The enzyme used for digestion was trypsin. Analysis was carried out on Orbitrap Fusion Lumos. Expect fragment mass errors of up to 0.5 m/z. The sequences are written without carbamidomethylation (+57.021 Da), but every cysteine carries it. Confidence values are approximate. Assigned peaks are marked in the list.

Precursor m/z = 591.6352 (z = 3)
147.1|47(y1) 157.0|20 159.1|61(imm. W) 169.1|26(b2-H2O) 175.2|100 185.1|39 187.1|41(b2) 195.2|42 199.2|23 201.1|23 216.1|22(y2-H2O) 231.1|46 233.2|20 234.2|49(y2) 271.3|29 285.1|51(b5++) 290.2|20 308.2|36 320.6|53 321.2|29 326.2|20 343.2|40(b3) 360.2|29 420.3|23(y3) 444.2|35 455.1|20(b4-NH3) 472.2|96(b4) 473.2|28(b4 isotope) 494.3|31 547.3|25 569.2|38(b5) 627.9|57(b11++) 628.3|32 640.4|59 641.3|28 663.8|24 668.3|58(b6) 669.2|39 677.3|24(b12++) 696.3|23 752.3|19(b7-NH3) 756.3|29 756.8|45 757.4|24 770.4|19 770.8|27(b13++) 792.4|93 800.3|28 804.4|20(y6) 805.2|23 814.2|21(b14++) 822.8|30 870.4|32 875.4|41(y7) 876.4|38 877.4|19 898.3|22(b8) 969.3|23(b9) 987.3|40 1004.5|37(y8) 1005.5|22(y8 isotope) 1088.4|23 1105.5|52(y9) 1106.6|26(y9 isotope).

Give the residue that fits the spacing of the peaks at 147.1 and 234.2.
With a residue mass of 87.0, serine (S) matches the gap of 87.1.

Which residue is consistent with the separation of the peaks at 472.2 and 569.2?
A residue mass of 97.1, that of proline (P), matches the observed gap of 97.0.

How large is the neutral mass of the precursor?
By the relation M = (m/z − 1.00728) × 3, M is 1771.884 Da.

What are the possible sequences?
GEREPVTEAERVWSK 0.99

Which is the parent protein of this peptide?
Macrodomain Ori protein (maoP, P0ADN4), residues 66 to 80.

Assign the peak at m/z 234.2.
Peak m/z 234.2 -> y2: the last 2 residues (SK), charge 1+.

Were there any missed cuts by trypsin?
Yes, 2: after R3 and R11.